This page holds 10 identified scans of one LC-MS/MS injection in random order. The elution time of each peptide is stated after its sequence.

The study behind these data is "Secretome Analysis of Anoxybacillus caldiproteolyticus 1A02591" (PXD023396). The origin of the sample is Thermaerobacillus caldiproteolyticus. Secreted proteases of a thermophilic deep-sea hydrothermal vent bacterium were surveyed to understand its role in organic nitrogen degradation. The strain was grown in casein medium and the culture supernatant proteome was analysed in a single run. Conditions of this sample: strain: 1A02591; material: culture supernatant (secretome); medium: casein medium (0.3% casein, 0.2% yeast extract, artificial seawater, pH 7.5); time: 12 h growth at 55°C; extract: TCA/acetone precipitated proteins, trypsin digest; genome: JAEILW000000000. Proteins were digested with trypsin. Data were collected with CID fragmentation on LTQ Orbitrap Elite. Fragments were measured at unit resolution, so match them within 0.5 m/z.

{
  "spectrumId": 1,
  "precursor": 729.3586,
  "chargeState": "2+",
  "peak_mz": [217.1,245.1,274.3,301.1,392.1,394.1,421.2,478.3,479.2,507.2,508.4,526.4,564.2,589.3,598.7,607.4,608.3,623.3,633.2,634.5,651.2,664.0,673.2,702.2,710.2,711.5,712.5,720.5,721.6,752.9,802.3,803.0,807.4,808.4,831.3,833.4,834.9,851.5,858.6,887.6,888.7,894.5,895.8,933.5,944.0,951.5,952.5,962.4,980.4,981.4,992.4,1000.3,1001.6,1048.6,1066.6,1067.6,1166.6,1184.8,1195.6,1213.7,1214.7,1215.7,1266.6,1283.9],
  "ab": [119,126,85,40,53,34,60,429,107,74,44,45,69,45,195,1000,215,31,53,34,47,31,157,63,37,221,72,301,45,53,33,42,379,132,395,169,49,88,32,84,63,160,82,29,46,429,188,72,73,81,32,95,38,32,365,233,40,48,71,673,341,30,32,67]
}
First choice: IMFDGSSIEGFVR
Confidence in the match: 99%
Fragment matches: 607.4 y5+, 1213.7 y11+, 951.5 y9+, 478.3 y4+, 807.4 y7+, 1066.6 y10+, 1214.7 y11+ isotope, 1067.6 y10+ isotope, 608.3 y5+ isotope, 952.5 y9+ isotope, 833.4 b8-H2O+, 894.5 y8+, 673.2 y12++, 808.4 y7+ isotope, 245.1 b2+, 217.1 a2+, 479.2 y4+ isotope, 851.5 b8+, 274.3 y2+, 507.2 b4+, 980.4 b9+, 962.4 b9-H2O+, 1195.6 y11-H2O+, 564.2 b5+, 421.2 y3+, 392.1 b3+, 651.2 b6+, 589.3 y5-H2O+, 1166.6 b11-H2O+, 1266.6 b12-NH3+, 1048.6 y10-H2O+, 933.5 y9-H2O+
Elution time: 87.0 minutes

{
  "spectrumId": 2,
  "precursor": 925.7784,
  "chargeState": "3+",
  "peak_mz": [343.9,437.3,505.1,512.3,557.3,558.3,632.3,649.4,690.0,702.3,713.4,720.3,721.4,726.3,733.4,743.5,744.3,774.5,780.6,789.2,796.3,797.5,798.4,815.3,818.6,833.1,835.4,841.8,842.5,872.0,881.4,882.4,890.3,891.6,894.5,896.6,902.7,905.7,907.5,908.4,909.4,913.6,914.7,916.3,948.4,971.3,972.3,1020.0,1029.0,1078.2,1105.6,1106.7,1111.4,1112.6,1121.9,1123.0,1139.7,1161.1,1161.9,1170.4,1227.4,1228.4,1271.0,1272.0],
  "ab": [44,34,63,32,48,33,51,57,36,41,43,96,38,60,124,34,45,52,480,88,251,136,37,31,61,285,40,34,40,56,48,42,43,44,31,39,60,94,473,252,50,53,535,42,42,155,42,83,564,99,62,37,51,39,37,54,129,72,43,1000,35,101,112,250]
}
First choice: AYSDPSVDIYAQSGDTPHNTVTPIAR
Confidence in the match: 99%
Fragment matches: 1170.4 y22++, 1029.0 y19++, 914.7 y17++, 780.6 y22+++, 833.1 y16++, 971.3 y18++, 733.4 y14++, 1271.0 y24++, 1078.2 y20++, 720.3 b7+, 905.7 y17-H2O++, 1105.6 y10+, 1111.4 b10+, 557.3 y5+, 948.4 b9+, 702.3 b7-H2O+, 835.4 b8+, 1112.6 b10+ isotope, 721.4 b7+ isotope, 1106.7 y10+ isotope, 690.0 y13++, 437.3 b4+
Elution time: 71.3 minutes

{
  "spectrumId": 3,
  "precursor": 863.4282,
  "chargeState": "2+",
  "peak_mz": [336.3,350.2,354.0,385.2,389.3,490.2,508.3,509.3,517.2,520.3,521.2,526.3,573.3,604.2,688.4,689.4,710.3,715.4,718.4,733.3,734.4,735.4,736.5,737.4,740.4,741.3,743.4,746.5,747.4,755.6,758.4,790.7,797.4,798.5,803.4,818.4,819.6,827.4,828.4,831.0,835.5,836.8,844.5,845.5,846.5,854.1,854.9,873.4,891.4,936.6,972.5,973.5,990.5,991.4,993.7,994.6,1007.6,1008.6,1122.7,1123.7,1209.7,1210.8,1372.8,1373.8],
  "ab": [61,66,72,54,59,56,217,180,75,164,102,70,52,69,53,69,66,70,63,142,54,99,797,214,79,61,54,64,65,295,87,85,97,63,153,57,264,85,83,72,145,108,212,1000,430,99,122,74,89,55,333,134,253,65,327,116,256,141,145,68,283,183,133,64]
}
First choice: SEHYSEGTVPLHTLR
Confidence in the match: 99%
Fragment matches: 736.5 y6+, 972.5 b9-H2O+, 993.7 y9+, 755.6 y13++, 1209.7 y11+, 990.5 b9+, 508.3 y4-H2O+, 737.4 y6+ isotope, 1210.8 y11+ isotope, 835.5 y7+, 1122.7 y10+, 733.3 b6+, 973.5 b9-H2O+ isotope, 1372.8 y12+, 994.6 y9+ isotope, 891.4 b8+, 517.2 b4+, 873.4 b8-H2O+, 715.4 b6-H2O+, 526.3 y4+, 604.2 b5+, 1123.7 y10+ isotope, 991.4 b9+ isotope, 1373.8 y12+ isotope, 746.5 y13-H2O++, 718.4 y6-H2O+, 336.3 b3-H2O+, 389.3 y3+, 936.6 y8+, 734.4 b6+ isotope
Elution time: 46.8 minutes

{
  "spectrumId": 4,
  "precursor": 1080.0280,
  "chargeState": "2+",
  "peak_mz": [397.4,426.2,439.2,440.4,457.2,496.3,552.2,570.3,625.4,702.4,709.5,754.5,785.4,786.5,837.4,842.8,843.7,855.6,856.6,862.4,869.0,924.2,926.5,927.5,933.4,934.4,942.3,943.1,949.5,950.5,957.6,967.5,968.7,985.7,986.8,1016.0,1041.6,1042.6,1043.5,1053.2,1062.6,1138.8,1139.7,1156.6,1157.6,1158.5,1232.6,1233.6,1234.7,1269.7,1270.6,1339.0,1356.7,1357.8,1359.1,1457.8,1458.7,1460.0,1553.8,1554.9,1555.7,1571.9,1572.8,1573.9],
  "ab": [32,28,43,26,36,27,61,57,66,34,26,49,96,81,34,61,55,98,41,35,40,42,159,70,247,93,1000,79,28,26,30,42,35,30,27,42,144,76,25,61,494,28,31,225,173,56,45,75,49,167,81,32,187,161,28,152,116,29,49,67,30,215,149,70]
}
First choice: EFPTLNTSIDDATEEVIHK
Confidence in the match: 99%
Fragment matches: 942.3 y17++, 1156.6 y10+, 1571.9 y14+, 1356.7 y12+, 1157.6 y10+ isotope, 1269.7 y11+, 1357.8 y12+ isotope, 926.5 y8+, 1457.8 y13+, 1572.8 y14+ isotope, 1041.6 y9+, 1458.7 y13+ isotope, 855.6 y7+, 785.4 b7-H2O+, 1270.6 y11+ isotope, 1042.6 y9+ isotope, 1233.6 b11+, 927.5 y8+ isotope, 625.4 y5+, 570.3 b5-H2O+, 1234.7 b11+ isotope, 754.5 y6+, 1553.8 y14-H2O+, 856.6 y7+ isotope, 457.2 b4-H2O+, 862.4 a8+, 837.4 y7-H2O+, 702.4 b6+, 397.4 y3+, 496.3 y4+
Elution time: 84.6 minutes

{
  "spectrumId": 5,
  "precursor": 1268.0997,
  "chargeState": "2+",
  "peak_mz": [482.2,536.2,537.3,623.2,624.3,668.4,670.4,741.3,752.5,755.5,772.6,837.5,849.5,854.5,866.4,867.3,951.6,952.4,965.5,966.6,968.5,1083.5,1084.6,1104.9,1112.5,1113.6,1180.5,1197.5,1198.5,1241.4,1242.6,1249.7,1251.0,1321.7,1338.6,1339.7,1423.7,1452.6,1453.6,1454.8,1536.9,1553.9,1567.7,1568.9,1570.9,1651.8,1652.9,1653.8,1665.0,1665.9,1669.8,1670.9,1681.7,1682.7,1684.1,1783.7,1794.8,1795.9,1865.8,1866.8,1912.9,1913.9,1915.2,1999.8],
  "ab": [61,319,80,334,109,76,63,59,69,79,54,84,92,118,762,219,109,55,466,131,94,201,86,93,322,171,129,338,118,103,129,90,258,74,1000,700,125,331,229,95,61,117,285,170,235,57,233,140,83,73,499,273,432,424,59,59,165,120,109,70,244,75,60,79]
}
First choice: VVEVNEALNDNPEFVNESPYEK
Confidence in the match: 99%
Fragment matches: 1338.6 y11+, 866.4 y7+, 1339.7 y11+ isotope, 1669.8 b15+, 965.5 y8+, 1681.7 y14+, 1682.7 y14+ isotope, 1197.5 b11+, 623.2 y5+, 1452.6 y12+, 1112.5 y9+, 536.2 y4+, 1567.7 y13+, 1670.9 b15+ isotope, 1912.9 b17+, 1570.9 b14+, 1652.9 b15-NH3+, 1453.6 y12+ isotope, 867.3 y7+ isotope, 1083.5 b10+, 1113.6 y9+ isotope, 1568.9 y13+ isotope, 1794.8 y15+, 1653.8 b15-NH3+ isotope, 966.6 y8+ isotope, 1180.5 b11-NH3+, 1423.7 b13+, 1795.9 y15+ isotope, 1198.5 b11+ isotope, 854.5 b8+, 624.3 y5+ isotope, 1865.8 y16+, 951.6 b9-NH3+, 1241.4 y10+, 968.5 b9+, 1084.6 b10+ isotope, 837.5 b8-NH3+, 537.3 y4+ isotope, 1913.9 b17+ isotope, 1321.7 y11-NH3+, 1866.8 y16+ isotope, 752.5 y6+, 670.4 b6+, 741.3 b7+, 1651.8 b15-H2O+, 952.4 b9-NH3+ isotope
Elution time: 81.9 minutes

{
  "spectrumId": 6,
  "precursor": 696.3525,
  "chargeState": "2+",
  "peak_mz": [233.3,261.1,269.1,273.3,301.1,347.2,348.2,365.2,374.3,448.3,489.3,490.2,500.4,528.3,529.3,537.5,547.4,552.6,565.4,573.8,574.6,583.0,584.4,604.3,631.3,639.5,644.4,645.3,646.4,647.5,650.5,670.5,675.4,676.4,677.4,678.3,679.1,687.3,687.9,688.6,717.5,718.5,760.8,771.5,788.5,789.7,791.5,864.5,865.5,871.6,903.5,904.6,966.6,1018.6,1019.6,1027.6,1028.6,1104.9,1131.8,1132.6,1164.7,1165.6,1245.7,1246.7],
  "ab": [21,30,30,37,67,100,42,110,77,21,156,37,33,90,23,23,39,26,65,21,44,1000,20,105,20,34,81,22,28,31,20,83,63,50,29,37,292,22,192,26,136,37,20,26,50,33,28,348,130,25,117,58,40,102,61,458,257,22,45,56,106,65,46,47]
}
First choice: NLHYFIDDLNK
Confidence in the match: 99%
Fragment matches: 583.0 y9++, 1027.6 y8+, 864.5 y7+, 1028.6 y8+ isotope, 489.3 y4+, 717.5 y6+, 865.5 y7+ isotope, 903.5 b7+, 365.2 b3+, 1164.7 y9+, 604.3 y5+, 1018.6 b8+, 347.2 b3-H2O+, 528.3 b4+, 374.3 y3+, 1165.6 y9+ isotope, 675.4 b5+, 1019.6 b8+ isotope, 904.6 b7+ isotope, 788.5 b6+, 1245.7 b10+, 490.2 y4+ isotope, 718.5 y6+ isotope, 639.5 y10++, 789.7 b6+ isotope, 500.4 a4+, 261.1 y2+, 771.5 b6-NH3+, 529.3 b4+ isotope
Elution time: 76.9 minutes

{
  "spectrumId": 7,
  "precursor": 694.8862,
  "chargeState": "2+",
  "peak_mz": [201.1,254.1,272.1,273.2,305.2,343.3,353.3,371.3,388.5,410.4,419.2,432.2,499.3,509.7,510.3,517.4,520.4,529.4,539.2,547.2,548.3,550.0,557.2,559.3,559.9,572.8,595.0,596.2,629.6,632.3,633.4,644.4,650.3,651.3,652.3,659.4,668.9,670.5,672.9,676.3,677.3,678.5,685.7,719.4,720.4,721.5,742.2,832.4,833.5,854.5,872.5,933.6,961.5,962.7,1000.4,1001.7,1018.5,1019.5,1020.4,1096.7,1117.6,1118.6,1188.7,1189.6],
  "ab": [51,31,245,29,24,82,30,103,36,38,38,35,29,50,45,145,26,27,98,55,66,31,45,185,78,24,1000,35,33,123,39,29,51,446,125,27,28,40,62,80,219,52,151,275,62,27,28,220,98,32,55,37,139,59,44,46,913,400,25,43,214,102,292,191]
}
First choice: TVAVGEISDELKK
Confidence in the match: 99%
Fragment matches: 595.0 y11++, 1018.5 y9+, 1019.5 y9+ isotope, 1188.7 y11+, 719.4 y6+, 272.1 b3+, 832.4 y7+, 1117.6 y10+, 1189.6 y11+ isotope, 559.3 y10++, 685.7 prec-H2O++, 517.4 y4+, 961.5 y8+, 632.3 y5+, 371.3 b4+ or y3-NH3+, 1118.6 y10+ isotope, 539.2 b6-H2O+, 833.5 y7+ isotope, 343.3 a4+, 720.4 y6+ isotope, 872.5 b9+, 201.1 b2+, 557.2 b6+, 1000.4 y9-H2O+, 1096.7 b11-H2O+, 633.4 y5+ isotope, 410.4 b5-H2O+, 854.5 b9-H2O+, 254.1 b3-H2O+, 353.3 b4-H2O+, 644.4 y12++, 499.3 y4-H2O+, 529.4 a6+
Elution time: 60.3 minutes

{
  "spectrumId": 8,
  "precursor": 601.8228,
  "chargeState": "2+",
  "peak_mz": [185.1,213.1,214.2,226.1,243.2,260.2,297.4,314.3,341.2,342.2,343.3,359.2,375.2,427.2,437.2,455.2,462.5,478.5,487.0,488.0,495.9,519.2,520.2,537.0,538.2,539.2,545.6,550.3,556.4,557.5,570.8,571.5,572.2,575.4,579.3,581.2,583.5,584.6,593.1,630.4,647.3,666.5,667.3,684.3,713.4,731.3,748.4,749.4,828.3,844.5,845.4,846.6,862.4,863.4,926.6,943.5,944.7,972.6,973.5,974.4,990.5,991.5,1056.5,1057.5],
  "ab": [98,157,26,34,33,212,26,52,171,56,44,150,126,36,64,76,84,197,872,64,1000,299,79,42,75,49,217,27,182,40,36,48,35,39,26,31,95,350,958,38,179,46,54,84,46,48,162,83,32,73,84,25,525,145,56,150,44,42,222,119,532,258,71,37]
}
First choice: LVQNTQGSDLK
Confidence in the match: 99%
Fragment matches: 495.9 y9++, 593.1 prec-H2O++, 990.5 y9+, 862.4 y8+, 519.2 y5+, 991.5 y9+ isotope, 973.5 y9-NH3+, 260.2 y2+, 556.4 b5+, 647.3 y6+, 341.2 b3+, 748.4 y7+, 213.1 b2+, 943.5 b9+, 863.4 y8+ isotope, 375.2 y3+, 974.4 y9-NH3+ isotope, 185.1 a2+, 684.3 b6+, 845.4 y8-NH3+, 749.4 y7+ isotope, 520.2 y5+ isotope, 455.2 b4+, 538.2 b5-H2O+, 844.5 y8-H2O+, 1056.5 b10+, 437.2 b4-H2O+, 667.3 b6-NH3+, 731.3 y7-NH3+, 713.4 a7+, 944.7 b9+ isotope, 557.5 b5+ isotope, 1057.5 b10+ isotope, 427.2 a4+, 243.2 y2-NH3+, 828.3 b8+
Elution time: 27.5 minutes

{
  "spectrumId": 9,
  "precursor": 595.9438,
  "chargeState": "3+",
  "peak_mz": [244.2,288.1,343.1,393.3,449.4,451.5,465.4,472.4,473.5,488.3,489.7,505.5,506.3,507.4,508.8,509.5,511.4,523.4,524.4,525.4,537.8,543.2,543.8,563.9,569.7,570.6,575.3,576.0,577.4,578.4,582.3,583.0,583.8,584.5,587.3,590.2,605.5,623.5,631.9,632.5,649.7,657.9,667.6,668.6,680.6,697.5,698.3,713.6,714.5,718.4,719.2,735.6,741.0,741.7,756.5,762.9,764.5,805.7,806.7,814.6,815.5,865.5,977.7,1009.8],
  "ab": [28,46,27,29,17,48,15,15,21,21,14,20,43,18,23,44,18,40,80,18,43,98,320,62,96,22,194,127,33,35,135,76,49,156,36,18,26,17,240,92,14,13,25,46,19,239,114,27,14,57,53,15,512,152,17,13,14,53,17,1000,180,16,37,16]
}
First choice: GTFSMVFDHYEEVPK
Confidence in the match: 99%
Fragment matches: 814.6 y13++, 741.0 y12++, 631.9 y10++, 697.5 y11++, 584.5 b10-H2O++ or y5-NH3+, 582.3 y9++, 524.4 b5+, 451.5 y7++, 288.1 b3-H2O+, 393.3 b4+, 244.2 y2+, 343.1 y3+, 508.8 y8++, 525.4 b5+ isotope
Elution time: 83.1 minutes

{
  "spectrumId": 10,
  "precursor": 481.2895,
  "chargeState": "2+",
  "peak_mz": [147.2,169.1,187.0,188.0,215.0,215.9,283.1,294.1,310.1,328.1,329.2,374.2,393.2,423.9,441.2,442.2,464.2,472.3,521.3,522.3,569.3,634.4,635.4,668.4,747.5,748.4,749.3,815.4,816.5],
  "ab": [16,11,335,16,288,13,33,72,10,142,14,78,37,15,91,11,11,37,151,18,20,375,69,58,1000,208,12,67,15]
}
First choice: DVLLQVFK
Confidence in the match: 99%
Fragment matches: 747.5 y6+, 634.4 y5+, 187.0 a2+, 215.0 b2+, 748.4 y6+ isotope, 521.3 y4+, 328.1 b3+, 441.2 b4+, 374.2 y6++, 294.1 y2+, 635.4 y5+ isotope, 815.4 b7+, 668.4 b6+, 393.2 y3+, 472.3 prec-H2O++, 569.3 b5+, 522.3 y4+ isotope, 816.5 b7+ isotope, 442.2 b4+ isotope, 310.1 b3-H2O+
Elution time: 86.7 minutes